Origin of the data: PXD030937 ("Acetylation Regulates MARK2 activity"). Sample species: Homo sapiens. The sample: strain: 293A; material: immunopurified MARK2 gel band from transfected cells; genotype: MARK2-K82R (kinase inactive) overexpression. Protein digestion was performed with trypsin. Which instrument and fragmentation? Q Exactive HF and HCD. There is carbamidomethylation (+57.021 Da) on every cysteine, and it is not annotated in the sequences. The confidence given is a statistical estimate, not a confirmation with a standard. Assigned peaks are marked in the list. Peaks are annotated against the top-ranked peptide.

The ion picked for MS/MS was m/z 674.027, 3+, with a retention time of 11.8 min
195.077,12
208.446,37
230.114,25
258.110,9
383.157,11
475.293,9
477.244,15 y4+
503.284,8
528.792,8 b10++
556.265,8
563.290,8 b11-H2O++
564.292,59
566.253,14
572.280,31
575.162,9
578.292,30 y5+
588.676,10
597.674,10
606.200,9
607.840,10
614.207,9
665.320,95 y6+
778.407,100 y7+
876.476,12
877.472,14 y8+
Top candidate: KKTTPTPSTNSVLSTSTNR
Posterior probability: 90%
Modified residues: none | Molecular formula: C83H146N26O32 | Theoretical neutral mass: 2019.0596 Da | Bonds covered: 6 of 18 | Source protein: Serine/threonine-protein kinase MARK2 (MARK2, Q7KZI7) | Organism: Homo sapiens | Precursor neutral mass: 2019.059 Da